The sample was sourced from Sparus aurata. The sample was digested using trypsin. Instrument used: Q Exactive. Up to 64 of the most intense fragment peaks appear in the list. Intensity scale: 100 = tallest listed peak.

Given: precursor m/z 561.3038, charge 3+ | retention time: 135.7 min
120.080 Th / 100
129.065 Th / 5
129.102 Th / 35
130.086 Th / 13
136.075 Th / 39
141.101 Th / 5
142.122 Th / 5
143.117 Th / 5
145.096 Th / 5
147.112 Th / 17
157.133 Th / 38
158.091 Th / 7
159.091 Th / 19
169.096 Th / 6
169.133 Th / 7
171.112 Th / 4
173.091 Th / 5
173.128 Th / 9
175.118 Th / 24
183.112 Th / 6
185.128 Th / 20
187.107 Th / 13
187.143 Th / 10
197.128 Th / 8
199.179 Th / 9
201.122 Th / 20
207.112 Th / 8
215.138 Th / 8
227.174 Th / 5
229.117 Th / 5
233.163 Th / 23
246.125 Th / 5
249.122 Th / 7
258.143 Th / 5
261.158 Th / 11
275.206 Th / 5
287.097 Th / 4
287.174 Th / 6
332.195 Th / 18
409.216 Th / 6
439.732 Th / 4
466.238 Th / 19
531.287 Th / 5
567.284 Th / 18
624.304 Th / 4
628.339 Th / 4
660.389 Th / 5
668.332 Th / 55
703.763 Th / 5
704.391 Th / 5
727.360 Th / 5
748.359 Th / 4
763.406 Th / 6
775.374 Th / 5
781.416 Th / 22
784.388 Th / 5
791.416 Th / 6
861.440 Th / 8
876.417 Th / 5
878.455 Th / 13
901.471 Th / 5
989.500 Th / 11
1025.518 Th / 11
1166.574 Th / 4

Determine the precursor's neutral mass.
1680.890 Da, where the mass equals 3 times (m/z − 1.00728).

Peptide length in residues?
It has 16 residues.

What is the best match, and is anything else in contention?
AIFLADGNVLTTGFSR
How sure: high, 99%

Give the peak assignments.
y1 (175.12); y3 (409.22); y4 (466.24); y5 (567.28); y6 (668.33); y7 (781.42); y11 (1166.57); b2 (185.13); b3 (332.20); b9 (901.47); y1-NH3 (158.09); y7-H2O (763.41); b8-H2O (784.39); a2 (157.13); int. LT-CO (187.14); int. LT-H2O (197.13); int. LT (215.14); int. IF-CO (233.16); int. IF (261.16); int. DGN (287.10); immonium F (120.08)

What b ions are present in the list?
b2, b3 and b9.

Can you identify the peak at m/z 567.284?
m/z 567.284, ion y5, the last 5 residues (TGFSR), charge 1+.

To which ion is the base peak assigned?
m/z 120.080 corresponds to immonium F, i.e. the immonium ion of phenylalanine.